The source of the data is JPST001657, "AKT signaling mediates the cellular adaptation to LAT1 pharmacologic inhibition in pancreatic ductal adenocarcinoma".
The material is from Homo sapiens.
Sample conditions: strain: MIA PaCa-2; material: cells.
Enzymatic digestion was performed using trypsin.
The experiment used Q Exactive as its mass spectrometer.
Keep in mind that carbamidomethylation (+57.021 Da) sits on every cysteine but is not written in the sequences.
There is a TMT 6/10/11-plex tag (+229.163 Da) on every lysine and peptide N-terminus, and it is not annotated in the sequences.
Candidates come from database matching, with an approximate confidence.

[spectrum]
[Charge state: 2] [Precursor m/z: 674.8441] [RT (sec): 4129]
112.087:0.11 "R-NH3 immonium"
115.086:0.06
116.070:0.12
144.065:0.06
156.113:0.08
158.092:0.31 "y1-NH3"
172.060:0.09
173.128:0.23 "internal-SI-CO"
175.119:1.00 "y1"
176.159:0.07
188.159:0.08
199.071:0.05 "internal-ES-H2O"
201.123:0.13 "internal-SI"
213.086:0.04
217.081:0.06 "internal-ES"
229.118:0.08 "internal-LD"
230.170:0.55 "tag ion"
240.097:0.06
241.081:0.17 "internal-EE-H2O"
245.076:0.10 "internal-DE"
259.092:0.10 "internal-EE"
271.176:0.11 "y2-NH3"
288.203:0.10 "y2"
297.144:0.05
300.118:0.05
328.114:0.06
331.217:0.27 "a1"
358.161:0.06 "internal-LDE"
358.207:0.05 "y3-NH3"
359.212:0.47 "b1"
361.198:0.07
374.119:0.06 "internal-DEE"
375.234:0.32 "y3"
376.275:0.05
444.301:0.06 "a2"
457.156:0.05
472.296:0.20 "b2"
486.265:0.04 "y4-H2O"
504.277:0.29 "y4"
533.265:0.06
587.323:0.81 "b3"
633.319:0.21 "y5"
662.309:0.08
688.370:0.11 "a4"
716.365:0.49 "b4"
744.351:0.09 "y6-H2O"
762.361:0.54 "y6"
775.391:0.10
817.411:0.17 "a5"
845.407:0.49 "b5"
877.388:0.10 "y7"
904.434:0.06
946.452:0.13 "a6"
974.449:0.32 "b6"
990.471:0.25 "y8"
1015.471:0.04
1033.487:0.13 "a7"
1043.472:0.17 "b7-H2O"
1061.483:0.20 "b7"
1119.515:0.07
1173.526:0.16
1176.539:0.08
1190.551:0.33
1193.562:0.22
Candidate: ELDEEESIR (99%)
Monoisotopic mass: 1347.6721 Da
Precursor mass error: +1.2 ppm
Intensity explained: 81%
Cleavages seen: 8 of 8
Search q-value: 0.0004
Protein: KIF-binding protein (KIFBP, Q96EK5)
Protein's organism: Homo sapiens